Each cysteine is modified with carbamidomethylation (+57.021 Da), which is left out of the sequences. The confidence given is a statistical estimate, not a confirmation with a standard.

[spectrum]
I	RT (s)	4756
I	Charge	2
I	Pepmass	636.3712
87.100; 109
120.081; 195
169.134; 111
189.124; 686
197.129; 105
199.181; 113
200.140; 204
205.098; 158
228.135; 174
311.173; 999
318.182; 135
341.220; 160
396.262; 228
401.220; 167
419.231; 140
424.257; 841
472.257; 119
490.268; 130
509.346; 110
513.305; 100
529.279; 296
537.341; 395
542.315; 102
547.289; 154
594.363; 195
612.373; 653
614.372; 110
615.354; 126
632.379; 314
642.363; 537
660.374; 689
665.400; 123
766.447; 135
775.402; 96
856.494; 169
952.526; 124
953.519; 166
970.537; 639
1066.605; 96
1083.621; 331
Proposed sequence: FGLTAGLPVNLLG
P(correct): 99%
Alternative assignments: none in contention
Monoisotopic mass: 1270.7285 Da | Intensity explained: 85% | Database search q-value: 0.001 | Neutral mass: 1270.728 Da | Termini: one end was not made by the enzyme
Fragment assignments: {"Imm-F": 120.081, "PV-CO internal": 169.134, "y2": 189.124, "PV internal": 197.129, "NL-CO internal": 200.140, "b2": 205.098, "NL internal": 228.135, "PVN internal": 311.173, "b3": 318.182, "NLL internal": 341.220, "b4-H2O": 401.220, "b4": 419.231, "LPVN internal": 424.257, "b5-H2O": 472.257, "b5": 490.268, "b6-H2O": 529.279, "PVNLL internal": 537.341, "b6": 547.289, "y6": 612.373, "a7": 632.379, "b7-H2O": 642.363, "b7": 660.374, "b9": 856.494, "b10-H2O": 952.526, "b10-NH3": 953.519, "b10": 970.537, "b11-NH3": 1066.605, "b11": 1083.621}

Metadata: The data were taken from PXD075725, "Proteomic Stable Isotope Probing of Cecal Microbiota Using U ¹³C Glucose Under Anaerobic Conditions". Recorded for this sample: organism: mouse cecal microbiota; treatment: 100% U-13C glucose labelling; medium: deoxygenated M9 medium with 0.3 g/L sodium thioglycolate; setting: anaerobic incubation. For digestion, trypsin was used. Instrument used: Orbitrap Fusion Lumos. Fragmentation used: HCD.